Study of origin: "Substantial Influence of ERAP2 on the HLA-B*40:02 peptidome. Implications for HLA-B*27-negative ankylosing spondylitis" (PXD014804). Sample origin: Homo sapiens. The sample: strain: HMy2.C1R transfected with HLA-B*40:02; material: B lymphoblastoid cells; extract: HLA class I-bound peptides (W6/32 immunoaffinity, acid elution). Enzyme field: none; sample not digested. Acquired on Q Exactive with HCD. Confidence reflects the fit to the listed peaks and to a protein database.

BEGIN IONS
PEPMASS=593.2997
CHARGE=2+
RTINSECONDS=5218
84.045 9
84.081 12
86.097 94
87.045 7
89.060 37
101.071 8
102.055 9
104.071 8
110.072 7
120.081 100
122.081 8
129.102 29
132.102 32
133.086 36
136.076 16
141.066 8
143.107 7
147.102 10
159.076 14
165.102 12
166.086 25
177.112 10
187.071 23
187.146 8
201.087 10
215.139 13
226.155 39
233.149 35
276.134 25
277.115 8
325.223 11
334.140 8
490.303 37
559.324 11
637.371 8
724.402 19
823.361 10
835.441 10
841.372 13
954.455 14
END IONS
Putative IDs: {"GEFQSFPKVF": 0.99}
Modifications: none
Elemental formula: C58H80N12O15
Theoretical neutral mass: 1184.5866 Da
Error: -1.5 ppm
Precursor neutral mass: 1184.585 Da
Fragment assignments: 120.081 [immonium F]; 490.303 [y4]; 166.086 [y1]; 187.071 [b2]; 724.402 [y6]; 159.076 [a2]; 84.081 [immonium K-NH3]; 325.223 [int(PKV)]; 835.441 [y7-NH3]; 102.055 [immonium E]; 84.045 [immonium E-H2O]; 334.140 [b3]; 637.371 [y5]; 101.071 [immonium Q]